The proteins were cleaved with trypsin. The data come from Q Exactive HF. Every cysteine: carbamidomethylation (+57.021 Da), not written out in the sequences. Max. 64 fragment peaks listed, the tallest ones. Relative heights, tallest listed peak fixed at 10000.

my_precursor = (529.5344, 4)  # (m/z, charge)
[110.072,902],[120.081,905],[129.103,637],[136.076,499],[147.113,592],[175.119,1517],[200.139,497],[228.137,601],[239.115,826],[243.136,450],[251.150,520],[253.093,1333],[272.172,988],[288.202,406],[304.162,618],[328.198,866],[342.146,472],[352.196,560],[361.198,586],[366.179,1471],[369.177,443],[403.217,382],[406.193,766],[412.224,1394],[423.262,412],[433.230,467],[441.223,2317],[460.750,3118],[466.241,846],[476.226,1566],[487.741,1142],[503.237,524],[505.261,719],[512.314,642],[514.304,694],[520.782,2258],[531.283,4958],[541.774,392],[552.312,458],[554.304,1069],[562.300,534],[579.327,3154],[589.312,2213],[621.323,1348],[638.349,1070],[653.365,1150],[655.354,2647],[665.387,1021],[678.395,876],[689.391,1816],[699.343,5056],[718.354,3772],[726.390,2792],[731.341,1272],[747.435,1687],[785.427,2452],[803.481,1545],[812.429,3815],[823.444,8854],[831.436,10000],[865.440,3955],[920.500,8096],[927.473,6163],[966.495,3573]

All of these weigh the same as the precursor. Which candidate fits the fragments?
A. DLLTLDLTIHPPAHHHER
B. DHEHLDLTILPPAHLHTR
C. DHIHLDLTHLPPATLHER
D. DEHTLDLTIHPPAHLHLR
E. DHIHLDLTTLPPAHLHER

C, peptide DHIHLDLTHLPPATLHER. b and y ions matched to peaks: 5 for A, 2 for B, 15 for C, 2 for D and 8 for E.

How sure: very high
Assigned peaks:
110.07	imm H
175.12	y1
253.09	b2
304.16	y2
352.20	internal-LTH
366.18	b3
403.22	y7-H2O²⁺
412.22	y7²⁺
441.22	y3
460.75	y8²⁺
503.24	b4
541.77	b9²⁺
554.30	y4
589.31	b10-H2O²⁺
655.35	y5
726.39	y6
731.34	b6
823.44	y7
920.50	y8
927.47	b8-H2O